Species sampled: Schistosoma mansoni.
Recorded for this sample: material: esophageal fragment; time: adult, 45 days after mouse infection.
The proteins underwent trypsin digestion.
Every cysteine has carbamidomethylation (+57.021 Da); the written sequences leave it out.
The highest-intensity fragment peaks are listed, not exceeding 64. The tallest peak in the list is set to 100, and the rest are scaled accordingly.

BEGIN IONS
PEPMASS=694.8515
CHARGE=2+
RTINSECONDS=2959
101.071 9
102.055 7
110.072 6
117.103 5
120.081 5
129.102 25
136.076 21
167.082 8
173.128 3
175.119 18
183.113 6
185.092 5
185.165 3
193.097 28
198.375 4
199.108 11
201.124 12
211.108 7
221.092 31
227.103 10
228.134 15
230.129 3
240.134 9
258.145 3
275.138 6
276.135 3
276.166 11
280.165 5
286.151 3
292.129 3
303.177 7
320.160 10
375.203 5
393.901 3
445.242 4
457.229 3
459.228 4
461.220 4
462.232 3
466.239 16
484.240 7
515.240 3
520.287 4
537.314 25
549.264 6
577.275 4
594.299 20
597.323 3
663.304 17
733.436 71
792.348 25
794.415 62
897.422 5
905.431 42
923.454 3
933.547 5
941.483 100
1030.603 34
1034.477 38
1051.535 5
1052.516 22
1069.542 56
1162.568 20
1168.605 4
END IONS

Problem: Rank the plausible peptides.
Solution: GYVQFVTQYQR
P(correct): 0.99

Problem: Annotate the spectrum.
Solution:
imm Q: 101.071
imm F: 120.081
imm Y: 136.076
internal VT-28: 173.128
y1: 175.119
internal VT-18: 183.113
a2: 193.097
internal VT: 201.124
b2: 221.092
internal VQ: 228.134
internal QF: 276.135
y2-17: 286.151
internal QY: 292.129
y2: 303.177
b3: 320.160
internal VQF: 375.203
y3: 466.239
b5-18: 577.275
y4: 594.299
y6: 794.415
b8: 923.454
y7: 941.483
y8-18: 1051.535
y8-17: 1052.516
y8: 1069.542
y9: 1168.605
Looks chimeric with: EVEPSLPVPPAPR (2+), giving y5 537.314, y7 733.436, y9 933.547, y10 1030.603